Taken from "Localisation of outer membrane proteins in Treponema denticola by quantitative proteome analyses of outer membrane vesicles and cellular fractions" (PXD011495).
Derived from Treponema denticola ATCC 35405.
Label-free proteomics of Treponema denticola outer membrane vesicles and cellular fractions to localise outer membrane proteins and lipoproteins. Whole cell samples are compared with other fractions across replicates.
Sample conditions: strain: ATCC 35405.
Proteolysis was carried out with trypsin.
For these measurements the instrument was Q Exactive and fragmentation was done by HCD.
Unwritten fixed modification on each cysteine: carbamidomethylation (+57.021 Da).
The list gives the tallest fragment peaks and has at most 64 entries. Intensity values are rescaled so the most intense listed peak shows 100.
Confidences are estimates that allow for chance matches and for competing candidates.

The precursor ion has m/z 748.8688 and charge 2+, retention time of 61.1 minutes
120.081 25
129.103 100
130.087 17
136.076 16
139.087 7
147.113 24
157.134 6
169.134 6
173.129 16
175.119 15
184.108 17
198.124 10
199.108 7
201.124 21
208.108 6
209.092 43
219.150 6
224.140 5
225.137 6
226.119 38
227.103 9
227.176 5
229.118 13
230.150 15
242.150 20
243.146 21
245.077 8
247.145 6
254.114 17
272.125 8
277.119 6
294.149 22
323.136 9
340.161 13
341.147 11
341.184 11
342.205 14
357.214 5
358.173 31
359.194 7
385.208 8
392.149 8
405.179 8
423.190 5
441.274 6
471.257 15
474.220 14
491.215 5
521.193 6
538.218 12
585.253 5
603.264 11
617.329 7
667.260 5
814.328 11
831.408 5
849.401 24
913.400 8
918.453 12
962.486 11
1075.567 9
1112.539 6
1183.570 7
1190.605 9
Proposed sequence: NKDLIVFEDEM(ox)K (0.99)
Molecular formula: C65H105N15O23S; Theoretical neutral mass: 1495.7228 Da; Precursor mass error: +0.1 ppm; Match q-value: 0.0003; Protein's organism: Treponema denticola; Measured neutral mass: 1495.723 Da; Residues the ladder does not order: N1-K2
Fragment matches:
y1-H2O	129.103
b2-NH3	226.119
b3	358.173
imm. F	120.081
y7-CH4SO	849.401
y1	147.113
y2	294.149
b2	243.146
y1-NH3	130.087
b4	471.257
y2-CH4SO	230.150
b6++	342.205
y4-CH4SO	474.220
b3-H2O	340.161
y4	538.218
b3-NH3	341.147
y8-CH4SO	962.486
y5-CH4SO	603.264
y6	814.328
y9-CH4SO	1075.567
y7	913.400
internal FED	392.149
y3-H2O	405.179
y3-CH4SO	359.194
y2-NH3	277.119
y4-NH3	521.193
b2-H2O	225.137
internal DLIV	441.274
y5	667.260
internal VFED	491.215
y3	423.190
internal KDL	357.214